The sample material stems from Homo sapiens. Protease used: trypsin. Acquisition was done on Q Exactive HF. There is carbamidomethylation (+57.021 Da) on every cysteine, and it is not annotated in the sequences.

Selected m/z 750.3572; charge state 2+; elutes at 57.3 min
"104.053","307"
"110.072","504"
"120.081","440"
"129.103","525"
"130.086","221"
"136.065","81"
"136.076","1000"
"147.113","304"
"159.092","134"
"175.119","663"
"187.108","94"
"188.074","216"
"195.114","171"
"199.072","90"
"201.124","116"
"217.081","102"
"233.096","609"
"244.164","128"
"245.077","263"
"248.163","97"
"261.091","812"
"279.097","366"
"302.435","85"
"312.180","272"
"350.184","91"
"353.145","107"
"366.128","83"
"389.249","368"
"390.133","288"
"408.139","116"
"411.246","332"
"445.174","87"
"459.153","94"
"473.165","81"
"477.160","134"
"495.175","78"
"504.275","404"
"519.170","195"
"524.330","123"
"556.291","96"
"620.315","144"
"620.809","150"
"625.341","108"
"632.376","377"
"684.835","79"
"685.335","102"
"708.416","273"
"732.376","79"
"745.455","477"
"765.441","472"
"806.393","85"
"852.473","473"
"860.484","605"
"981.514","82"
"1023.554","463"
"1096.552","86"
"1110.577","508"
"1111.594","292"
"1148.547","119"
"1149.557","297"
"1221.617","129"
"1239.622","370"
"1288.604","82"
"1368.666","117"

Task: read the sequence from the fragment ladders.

A precursor at m/z 750.3572 with charge 2+ means a neutral mass of 1498.700 Da.

y ions, from the C-terminus, starting at water plus a proton (19.018):
y1 175.119: +156.101 = R
y3 389.249: +214.130 = a mass that would fit L/I + T
y4 504.275: +115.026 = D
y5 632.376: +128.101 = K
y6 745.455: +113.079 = L/I
y7 860.484: +115.029 = D
y8 1023.554: +163.070 = Y
y9 1110.577: +87.023 = S
y10 1239.622: +129.045 = E
y11 1368.666: +129.044 = E
Subtracting the last y ion from MH+: 131.04 = M

b ions read from the N-terminal end; the starting point is a proton (1.007):
b2 261.091: +260.084 = a mass that would fit E + M
b3 390.133: +129.042 = E
b4 477.160: +87.027 = S

These singly charged ions give only part of the sequence: MEESYDLKD[214.130]R. Read L as L or I.

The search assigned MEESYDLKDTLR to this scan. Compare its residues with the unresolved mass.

214.130: TL, 214.132 by calculation
Its calculated mass is 1498.697 Da, and the precursor gives 1498.700.

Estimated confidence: very strong
Peak assignments: [(104.053, "immonium M"), (136.076, "immonium Y"), (175.119, "y1"), (199.072, "internal-ES-H2O"), (217.081, "internal-ES"), (233.096, "a2"), (261.091, "b2"), (279.097, "internal-YD"), (366.128, "internal-SYD"), (389.249, "y3"), (390.133, "b3"), (459.153, "b4-H2O"), (477.160, "b4"), (495.175, "internal-ESYD"), (504.275, "y4"), (620.315, "y10²⁺"), (632.376, "y5"), (684.835, "y11²⁺"), (685.335, "y11²⁺ M+1"), (745.455, "y6"), (860.484, "y7"), (1023.554, "y8"), (1110.577, "y9"), (1221.617, "y10-H2O"), (1239.622, "y10"), (1368.666, "y11")]